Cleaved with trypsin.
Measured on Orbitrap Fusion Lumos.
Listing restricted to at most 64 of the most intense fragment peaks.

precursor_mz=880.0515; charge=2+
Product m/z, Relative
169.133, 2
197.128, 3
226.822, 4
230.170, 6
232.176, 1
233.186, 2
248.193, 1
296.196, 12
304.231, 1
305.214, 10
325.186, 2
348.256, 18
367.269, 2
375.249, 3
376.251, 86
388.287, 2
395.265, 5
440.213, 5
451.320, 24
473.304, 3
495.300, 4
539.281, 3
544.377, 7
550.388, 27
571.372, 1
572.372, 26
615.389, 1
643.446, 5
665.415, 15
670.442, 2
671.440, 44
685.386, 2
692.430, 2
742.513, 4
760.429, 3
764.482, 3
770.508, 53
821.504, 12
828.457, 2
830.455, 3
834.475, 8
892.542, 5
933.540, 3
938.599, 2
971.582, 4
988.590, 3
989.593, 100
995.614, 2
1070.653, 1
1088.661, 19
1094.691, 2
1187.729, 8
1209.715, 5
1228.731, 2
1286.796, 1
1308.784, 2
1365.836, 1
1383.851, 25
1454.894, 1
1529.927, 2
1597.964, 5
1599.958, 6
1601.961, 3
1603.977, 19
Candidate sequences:
1. (tmtpro)-APVVVPAGVDVK(tmtpro) (confidence 0.99)
Mods: a TMTpro tag on the N-terminus and a TMTpro tag on K12
Intensity explained: 86%
Bonds covered: 11 of 11
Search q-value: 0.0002
Measured neutral mass: 1758.088 Da
Order not fixed by the main ion series: none
Ions assigned: int. PV-CO at 169.13; int. PV at 197.13; int. PVV at 296.20; tag ion at 305.21; int. VPAG at 325.19; a(1) at 348.26; b(1) at 376.25; int. PVVV at 395.27; int. PAGVD at 440.21; y(1) at 451.32; b(2) at 473.30; y(7)(2+) at 495.30; int. PAGVDV at 539.28; a(3) at 544.38; y(2) at 550.39; b(3) at 572.37; a(4) at 643.45; y(3) at 665.42; b(4) at 671.44; y(11)(2+) at 692.43; a(5) at 742.51; y(4) at 764.48; b(5) at 770.51; y(5) at 821.50; y(6) at 892.54; b(7) at 938.60; y(7)-H2O at 971.58; y(7) at 989.59; b(8) at 995.61; y(8)-H2O at 1070.65; y(8) at 1088.66; b(9) at 1094.69; y(9) at 1187.73; b(10) at 1209.72; y(10) at 1286.80; b(11) at 1308.78; y(11)-H2O at 1365.84; y(11) at 1383.85